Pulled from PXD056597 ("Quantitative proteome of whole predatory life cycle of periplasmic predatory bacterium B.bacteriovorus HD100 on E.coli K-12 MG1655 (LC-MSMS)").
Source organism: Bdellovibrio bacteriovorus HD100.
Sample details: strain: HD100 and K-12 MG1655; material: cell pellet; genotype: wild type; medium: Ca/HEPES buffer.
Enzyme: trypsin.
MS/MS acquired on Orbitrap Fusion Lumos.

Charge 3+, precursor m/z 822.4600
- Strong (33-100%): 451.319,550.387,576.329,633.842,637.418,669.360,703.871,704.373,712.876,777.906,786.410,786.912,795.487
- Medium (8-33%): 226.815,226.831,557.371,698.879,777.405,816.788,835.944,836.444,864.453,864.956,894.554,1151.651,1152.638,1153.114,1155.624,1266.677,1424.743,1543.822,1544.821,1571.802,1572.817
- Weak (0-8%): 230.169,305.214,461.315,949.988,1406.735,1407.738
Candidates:
1. (tmtpro)-RLPAFFDDASFVGTSVK(tmtpro)	0.99
Modified residues: a TMTpro tag on the N-terminus and a TMTpro tag on K17
Monoisotopic mass: 2464.3611 Da
Share of listed intensity explained: 91%
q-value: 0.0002
Taxon: Bdellovibrio bacteriovorus
Order not shown by the fragments: L2-D7
Marked peaks: 451.319 y1+ +K(tmtpro) | 550.387 y2+ +V | 637.418 y3+ +S | 795.487 y5+ +GT | 894.554 y6+ +V | 461.315 b1+ +(tmtpro)-R | 1151.651 b7+ | 576.329 b7++ | 1266.677 b8+ +D | 633.842 b8++ | 669.360 b9++ +A | 1424.743 b10+ +S | 712.876 b10++ | 1571.802 b11+ +F | 786.410 b11++ | 835.944 b12++ +V | 864.453 b13++ +G | 557.371 b2-NH3+ | 1406.735 b10-H2O+ | 703.871 b10-H2O++ | 777.405 b11-H2O++ | 949.988 b15-NH3++ | 1543.822 a11+ | 816.788 precursor-NH3+++ | 305.214 intact tag | 704.373 b10-H2O++ iso1 | 777.906 b11-H2O++ iso1 | 786.912 b11++ iso1 | 836.444 b12++ iso1 | 864.956 b13++ iso1 | 1407.738 b10-H2O+ iso1 | 1544.821 a11+ iso1 | 1572.817 b11+ iso1